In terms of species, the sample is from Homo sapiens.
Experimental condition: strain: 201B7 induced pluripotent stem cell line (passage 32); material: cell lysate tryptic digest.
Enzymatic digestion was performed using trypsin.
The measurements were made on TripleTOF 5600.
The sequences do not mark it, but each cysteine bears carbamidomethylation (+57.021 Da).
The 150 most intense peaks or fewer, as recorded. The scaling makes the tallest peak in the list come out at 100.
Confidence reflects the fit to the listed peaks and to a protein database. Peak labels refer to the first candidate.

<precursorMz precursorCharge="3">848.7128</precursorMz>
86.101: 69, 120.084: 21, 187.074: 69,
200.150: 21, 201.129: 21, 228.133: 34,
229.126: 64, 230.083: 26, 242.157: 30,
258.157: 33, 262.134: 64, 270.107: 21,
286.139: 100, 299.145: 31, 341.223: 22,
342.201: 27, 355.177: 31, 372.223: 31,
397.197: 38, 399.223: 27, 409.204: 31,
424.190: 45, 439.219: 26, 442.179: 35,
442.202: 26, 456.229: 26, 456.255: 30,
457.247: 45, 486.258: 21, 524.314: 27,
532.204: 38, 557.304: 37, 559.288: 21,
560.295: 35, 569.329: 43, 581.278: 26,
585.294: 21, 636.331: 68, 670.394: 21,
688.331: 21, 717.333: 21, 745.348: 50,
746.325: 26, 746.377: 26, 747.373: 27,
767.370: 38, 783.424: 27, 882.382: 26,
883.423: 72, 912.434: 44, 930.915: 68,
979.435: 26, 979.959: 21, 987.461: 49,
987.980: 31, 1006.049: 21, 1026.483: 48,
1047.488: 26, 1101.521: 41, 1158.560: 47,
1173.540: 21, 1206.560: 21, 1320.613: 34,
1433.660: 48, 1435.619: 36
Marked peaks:
262.13  y(2)
636.33  y(5)
912.43  y(7)
1026.48  y(8)
1173.54  y(9)
1435.62  y(11)
187.07  b(2)
286.14  b(3)
399.22  b(4)
1206.56  y(21)-NH3^2+
Plausible peptides:
1. DAVLPEQSPGDFDFNEFFNLDK (prob. 0.90)
Formula: C116H162N26O39; Precursor mass error: -12.8 ppm; Share of listed intensity explained: 21%; Backbone bonds with an ion: 9 of 21; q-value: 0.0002; Protein's organism: Homo sapiens; Stretches of unproven order: D1-A2, P5-D11, F12-D13, E16-F17, F18-L20, D21-K22